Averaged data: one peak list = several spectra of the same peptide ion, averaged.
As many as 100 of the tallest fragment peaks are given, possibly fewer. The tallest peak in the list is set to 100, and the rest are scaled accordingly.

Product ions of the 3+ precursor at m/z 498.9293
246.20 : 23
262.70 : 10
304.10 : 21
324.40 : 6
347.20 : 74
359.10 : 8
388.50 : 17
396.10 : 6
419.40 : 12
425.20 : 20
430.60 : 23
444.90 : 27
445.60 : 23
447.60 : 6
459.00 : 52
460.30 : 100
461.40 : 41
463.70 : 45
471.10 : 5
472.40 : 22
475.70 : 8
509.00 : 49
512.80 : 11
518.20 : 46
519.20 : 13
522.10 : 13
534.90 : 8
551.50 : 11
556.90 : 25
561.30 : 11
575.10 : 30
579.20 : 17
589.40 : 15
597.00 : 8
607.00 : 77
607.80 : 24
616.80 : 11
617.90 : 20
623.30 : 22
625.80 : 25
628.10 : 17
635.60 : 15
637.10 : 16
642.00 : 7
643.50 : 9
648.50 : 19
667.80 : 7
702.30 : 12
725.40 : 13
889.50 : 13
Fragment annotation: 246.20 is y2 | 347.20 is y3 | 460.30 is y4 | 459.00 is y8++ | 642.00 is y11++ | 579.20 is b5 | 388.50 is b7++ | 444.90 is b8++ | 518.20 is b9++ | 575.10 is b10++ | 625.80 is b11++ | 561.30 is b5-H2O | 461.40 is y4 isotope
Assignment: Q[Gln->pyro-Glu]THQTPVIM[Oxidation]LTAR, confident, 99%
Modified residues: cyclisation to pyroglutamate on Q1 and oxidation on M9; Molecular formula: C64H107N19O20S; Backbone bonds with an ion: 7 of 12; From protein: Transcriptional regulatory protein CpxR (cpxR, P0AE88); Residues: 68-80; Organism: Escherichia coli

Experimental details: The sample derives from Escherichia coli. Fragmentation was carried out by CID. Expect fragment mass errors of up to 0.5 m/z.